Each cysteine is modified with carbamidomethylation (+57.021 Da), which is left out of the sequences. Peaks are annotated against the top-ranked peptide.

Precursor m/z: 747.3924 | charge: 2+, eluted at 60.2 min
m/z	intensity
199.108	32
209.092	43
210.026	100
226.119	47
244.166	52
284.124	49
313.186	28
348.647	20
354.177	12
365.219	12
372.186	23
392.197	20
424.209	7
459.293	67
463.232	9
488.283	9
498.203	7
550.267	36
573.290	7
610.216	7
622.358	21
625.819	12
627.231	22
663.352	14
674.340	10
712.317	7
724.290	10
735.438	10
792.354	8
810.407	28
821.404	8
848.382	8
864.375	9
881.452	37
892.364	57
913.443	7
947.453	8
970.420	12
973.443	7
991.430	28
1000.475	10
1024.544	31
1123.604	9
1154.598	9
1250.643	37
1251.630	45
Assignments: 226.119 = b(2)-17 | 313.186 = int. QIA | 354.177 = b(3)-18 | 372.186 = b(3) | 392.197 = y(3) | 463.232 = y(4) | 550.267 = y(5) | 663.352 = y(6) | 674.340 = b(12)(2+) | 810.407 = y(7) | 881.452 = y(8) | 1251.630 = y(11)
Rank 1: NKEQIAFISAMNK (prob. 99%)
Modifications: none; Molecular formula: C65H108N18O20S; Matched intensity: 29%; Bond coverage: 9 of 12; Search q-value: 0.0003; Neutral mass: 1492.770 Da; Order taken from the database: N1-K2, Q4-I5, M11-N12

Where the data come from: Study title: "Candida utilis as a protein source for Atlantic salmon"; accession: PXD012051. In terms of species, the sample is from Salmo salar. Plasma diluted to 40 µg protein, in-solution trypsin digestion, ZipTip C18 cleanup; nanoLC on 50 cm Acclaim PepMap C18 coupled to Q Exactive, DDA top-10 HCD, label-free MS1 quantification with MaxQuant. The sample: material: blood plasma. Cleavage enzyme: trypsin. Tandem mass spectra were obtained on Q Exactive.